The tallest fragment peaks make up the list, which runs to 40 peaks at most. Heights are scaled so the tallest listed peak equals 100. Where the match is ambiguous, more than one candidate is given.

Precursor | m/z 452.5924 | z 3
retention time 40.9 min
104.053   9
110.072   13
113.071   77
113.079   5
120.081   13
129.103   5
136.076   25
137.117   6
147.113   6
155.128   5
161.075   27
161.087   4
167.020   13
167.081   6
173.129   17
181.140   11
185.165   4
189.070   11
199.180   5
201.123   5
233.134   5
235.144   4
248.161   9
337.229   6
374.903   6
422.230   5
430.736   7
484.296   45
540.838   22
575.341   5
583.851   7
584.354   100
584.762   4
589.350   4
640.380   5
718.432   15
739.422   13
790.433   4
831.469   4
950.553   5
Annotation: {"181.140": "y1", "337.229": "y3", "718.432": "y7", "484.296": "y9++", "540.838": "y10++", "584.354": "y11++", "189.070": "b2", "950.553": "y9-NH3", "161.075": "a2", "173.129": "SI-CO internal", "201.123": "SI internal", "104.053": "imm. M"}
Leading candidate: GMSISR[Label:13C(6)]PNAVVGR[Label:13C(6)]
Chance of being right: 0.99
Mods: a heavy SILAC label on R6 and a heavy SILAC label on R13
Formula: C43[13C]12H98N20O17S
Precursor error: +0.9 ppm
Matched intensity: 50%
Cleavages seen: 6 of 12
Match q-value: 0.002
Observed mass: 1354.755 Da
Order taken from the database: G1-M2, S5-R6, P7-V10, V11-G12

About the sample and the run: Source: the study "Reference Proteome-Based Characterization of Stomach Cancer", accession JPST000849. The sample was obtained from Homo sapiens. Recorded for this sample: strain: SNU-1; material: cells; health: stomach cancer; fraction: fraction 7. Proteolytic enzyme: trypsin. Instrument: Q Exactive; fragmentation: HCD.